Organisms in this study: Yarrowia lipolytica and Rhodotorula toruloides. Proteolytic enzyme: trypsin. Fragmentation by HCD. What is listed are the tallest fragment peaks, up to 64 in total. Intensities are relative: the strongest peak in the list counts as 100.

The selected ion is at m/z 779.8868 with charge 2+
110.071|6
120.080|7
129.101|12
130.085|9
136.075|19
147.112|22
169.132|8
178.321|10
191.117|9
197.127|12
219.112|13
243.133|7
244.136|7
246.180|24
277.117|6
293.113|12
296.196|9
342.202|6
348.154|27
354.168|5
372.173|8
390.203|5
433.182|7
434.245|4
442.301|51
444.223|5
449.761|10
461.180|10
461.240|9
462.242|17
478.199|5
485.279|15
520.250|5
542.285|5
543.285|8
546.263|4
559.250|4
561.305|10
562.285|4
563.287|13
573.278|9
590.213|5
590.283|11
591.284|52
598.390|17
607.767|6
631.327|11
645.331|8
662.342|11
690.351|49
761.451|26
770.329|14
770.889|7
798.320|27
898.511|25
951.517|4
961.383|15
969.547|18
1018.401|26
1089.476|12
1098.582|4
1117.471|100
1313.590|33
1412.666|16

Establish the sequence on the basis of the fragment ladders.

Precursor at m/z 779.8868 and 2+, hence neutral mass 1557.759 Da.

y-ion series, C-terminus onward, starting at 19.018 (water plus a proton):
y1 147.112: +128.094 = K
y2 246.180: +99.068 = V
y4 442.301: +196.121 = maybe P + V; order not shown
y 598.390: +156.089 = maybe R, or G + V; order not shown
y 761.451: +163.061 = Y
y 898.511: +137.060 = H
y 969.547: +71.036 = A
y 1098.582: +129.035 = E
Beyond the last y ion, up to the whole peptide (MH+): 460.18 = unidentified residues

From the N-terminus, the b series, with one proton (1.007) as its origin:
b 461.180: +460.173 = unidentified residues
b 590.213: +129.033 = E
b 798.320: +208.107 = maybe A + H; order not shown
b 961.383: +163.063 = Y
b 1018.401: +57.018 = G
b 1117.471: +99.070 = V
b 1313.590: +196.119 = maybe P + V; order not shown
b 1412.666: +99.076 = V
Last b ion to MH+ minus water: 128.09 = K

These singly charged ions give only part of the sequence: {460.173}EAHYGV{196.119}VK.

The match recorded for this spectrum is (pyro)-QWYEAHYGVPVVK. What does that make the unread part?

(pyro)-QWY accounts for the 460.173 gap (calc. 460.175).
PV accounts for the 196.119 gap (calc. 196.121).
Peptide mass: 1557.762 Da (calculated).

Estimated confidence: 99%
Peak annotations:
147.11,y1
246.18,y2
442.30,y4
598.39,y6
761.45,y7
898.51,y8
449.76,y8 2+
969.55,y9
485.28,y9 2+
1098.58,y10
631.33,y11 2+
461.18,b3
590.21,b4
798.32,b6
961.38,b7
1018.40,b8
1117.47,b9
607.77,b10 2+
1313.59,b11
1412.67,b12
129.10,y1-H2O
130.09,y1-NH3
433.18,a3
1089.48,a9
770.89,precursor-H2O 2+
169.13,internal-VP-CO
197.13,internal-VP
293.11,internal-YE
296.20,internal-VPV
110.07,Imm-H
136.08,Imm-Y